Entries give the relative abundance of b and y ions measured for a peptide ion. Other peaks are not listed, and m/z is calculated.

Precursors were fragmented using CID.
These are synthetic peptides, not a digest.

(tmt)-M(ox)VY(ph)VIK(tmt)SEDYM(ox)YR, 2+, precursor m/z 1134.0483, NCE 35
338.182   3 (y2)
377.206   4 (b1)
476.274   4 (b2)
485.218   4 (y3)
644.861   1 (b6 2+)
648.281   100 (y4)
719.304   4 (b3)
752.898   2 (b8 2+)
763.308   20 (y5)
810.411   5 (b9 2+)
818.372   10 (b4)
891.943   2 (b10 2+)
892.351   12 (y6)
931.456   8 (b5)
945.949   5 (y12 2+)
965.461   3 (b11 2+)
979.383   41 (y7)
1046.992   13 (b12 2+)
1288.714   31 (b6)
1336.641   13 (y8)
1449.724   9 (y9)
1504.789   14 (b8)
1548.793   4 (y10)
1619.816   91 (b9)
1782.879   5 (b10)
1791.823   3 (y11)
1890.891   4 (y12)
1929.914   1 (b11)

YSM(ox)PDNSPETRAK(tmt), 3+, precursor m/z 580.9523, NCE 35
352.734   4 (y4 2+)
398.138   5 (b3)
465.782   4 (y6 2+)
509.298   3 (y7 2+)
566.320   4 (y8 2+)
623.833   2 (y9 2+)
672.359   100 (y10 2+)
724.261   2 (b6)
745.877   5 (y11 2+)
789.393   2 (y12 2+)

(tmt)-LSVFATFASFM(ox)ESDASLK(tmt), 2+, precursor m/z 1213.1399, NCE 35
343.254   4 (b1)
376.276   25 (y1)
430.286   18 (b2)
489.360   15 (y2)
529.355   37 (b3)
576.392   22 (y3)
647.429   100 (y4)
676.423   59 (b4)
747.460   60 (b5)
762.456   14 (y5)
839.913   1 (y13 2+)
848.508   62 (b6)
849.488   52 (y6)
875.432   2 (y14 2+)
948.966   4 (y15 2+)
978.531   48 (y7)
995.576   37 (b7)
998.500   3 (y16 2+)
1042.016   3 (y17 2+)
1066.613   94 (b8)
1125.566   28 (y8)
1153.646   45 (b9)
1272.634   25 (y9)
1300.714   8 (b10)
1359.666   45 (y10)
1430.703   36 (y11)
1447.749   7 (b11)
1576.792   13 (b12)
1577.772   32 (y12)
1663.824   3 (b13)
1678.820   24 (y13)
1749.857   16 (y14)
1778.851   25 (b14)
1849.888   6 (b15)
1896.925   14 (y15)
1936.920   6 (b16)
1995.994   2 (y16)

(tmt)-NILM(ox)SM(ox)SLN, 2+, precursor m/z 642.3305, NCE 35
246.145   1 (y2)
333.177   2 (y3)
457.297   3 (b2)
480.212   1 (y4)
567.244   100 (y5)
570.381   8 (b3)
714.280   4 (y6)
717.417   9 (b4)
804.449   3 (b5)
827.364   3 (y7)
951.484   9 (b6)
1038.516   6 (b7)
1151.600   3 (b8)